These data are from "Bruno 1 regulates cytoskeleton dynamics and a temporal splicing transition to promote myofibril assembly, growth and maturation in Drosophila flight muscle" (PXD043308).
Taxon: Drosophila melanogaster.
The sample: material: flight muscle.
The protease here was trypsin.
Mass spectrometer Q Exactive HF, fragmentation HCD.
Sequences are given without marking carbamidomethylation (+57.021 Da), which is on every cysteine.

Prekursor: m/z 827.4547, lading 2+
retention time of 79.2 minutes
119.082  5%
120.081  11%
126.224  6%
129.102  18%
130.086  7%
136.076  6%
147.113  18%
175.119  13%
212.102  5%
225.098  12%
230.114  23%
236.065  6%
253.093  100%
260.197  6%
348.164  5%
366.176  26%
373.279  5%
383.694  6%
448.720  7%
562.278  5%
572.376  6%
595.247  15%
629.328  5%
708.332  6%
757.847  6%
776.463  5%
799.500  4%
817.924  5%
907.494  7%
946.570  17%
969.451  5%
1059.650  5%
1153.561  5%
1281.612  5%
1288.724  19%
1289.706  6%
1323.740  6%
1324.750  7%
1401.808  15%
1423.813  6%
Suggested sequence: DHLNDIFNLAQLLK 0.99
Modifications: none | Molecular formula: C75H120N20O22 | Mass error: +3.8 ppm | Intensity explained: 70% | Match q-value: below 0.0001 | From protein: Multifunctional protein r (r, P05990) | Precursor neutral mass: 1652.895 Da | Order taken from the database: D1-H2, N4-D5
Peak labels:
119.082  5% [?]
120.081  11% [Imm-F]
126.224  6% [?]
129.102  18% [y1-H2O]
130.086  7% [y1-NH3]
136.076  6% [?]
147.113  18% [y1]
175.119  13% [?]
212.102  5% [?]
225.098  12% [a2]
230.114  23% [?]
236.065  6% [?]
253.093  100% [b2]
260.197  6% [y2]
348.164  5% [b3-H2O]
366.176  26% [b3]
373.279  5% [y3]
383.694  6% [?]
448.720  7% [?]
562.278  5% [?]
572.376  6% [y5]
595.247  15% [b5]
629.328  5% [?]
708.332  6% [b6]
757.847  6% [?]
776.463  5% [?]
799.500  4% [y7]
817.924  5% [?]
907.494  7% [?]
946.570  17% [y8]
969.451  5% [b8]
1059.650  5% [y9]
1153.561  5% [b10]
1281.612  5% [b11]
1288.724  19% [y11]
1289.706  6% [?]
1323.740  6% [?]
1324.750  7% [?]
1401.808  15% [y12]
1423.813  6% [?]